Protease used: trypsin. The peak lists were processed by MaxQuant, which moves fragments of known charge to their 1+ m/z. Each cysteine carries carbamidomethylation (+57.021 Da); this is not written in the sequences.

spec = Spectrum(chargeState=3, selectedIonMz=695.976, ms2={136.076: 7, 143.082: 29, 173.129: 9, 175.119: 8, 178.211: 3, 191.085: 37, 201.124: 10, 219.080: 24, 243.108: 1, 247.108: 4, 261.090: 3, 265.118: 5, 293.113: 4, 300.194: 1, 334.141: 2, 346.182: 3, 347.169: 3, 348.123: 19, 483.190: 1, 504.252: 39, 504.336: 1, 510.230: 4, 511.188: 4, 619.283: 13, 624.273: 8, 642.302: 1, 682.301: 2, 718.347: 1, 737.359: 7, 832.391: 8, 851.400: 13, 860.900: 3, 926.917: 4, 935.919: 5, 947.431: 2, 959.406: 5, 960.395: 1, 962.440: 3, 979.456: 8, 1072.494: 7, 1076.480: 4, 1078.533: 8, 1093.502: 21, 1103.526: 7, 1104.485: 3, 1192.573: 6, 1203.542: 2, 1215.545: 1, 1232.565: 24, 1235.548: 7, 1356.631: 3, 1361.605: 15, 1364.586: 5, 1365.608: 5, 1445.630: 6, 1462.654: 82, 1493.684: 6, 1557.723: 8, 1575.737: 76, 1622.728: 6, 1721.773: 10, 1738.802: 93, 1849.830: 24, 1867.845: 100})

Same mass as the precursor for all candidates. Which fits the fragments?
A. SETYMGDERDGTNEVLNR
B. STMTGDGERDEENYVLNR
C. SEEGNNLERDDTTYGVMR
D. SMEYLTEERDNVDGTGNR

D, peptide SMEYLTEERDNVDGTGNR. Compare the matched b and y ions: 1 for A, 2 for B, 1 for C and 17 for D.

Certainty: near certain
Assignments: {"Y immonium": 136.076, "y1": 175.119, "a2": 191.085, "b2": 219.080, "int(ME)": 261.090, "int(EY-CO)": 265.118, "int(EY)": 293.113, "y3": 346.182, "b3": 348.123, "a4": 483.190, "y5": 504.252, "b4": 511.188, "y6": 619.283, "b5": 624.273, "y7": 718.347, "y8": 832.391, "y15-H2O 2+": 860.900, "y10": 1103.526, "y11-NH3": 1215.545, "y11": 1232.565, "y12": 1361.605, "y13-NH3": 1445.630, "y13": 1462.654, "y14-H2O": 1557.723, "y14": 1575.737, "y15-NH3": 1721.773, "y15": 1738.802, "y16-H2O": 1849.830, "y16": 1867.845}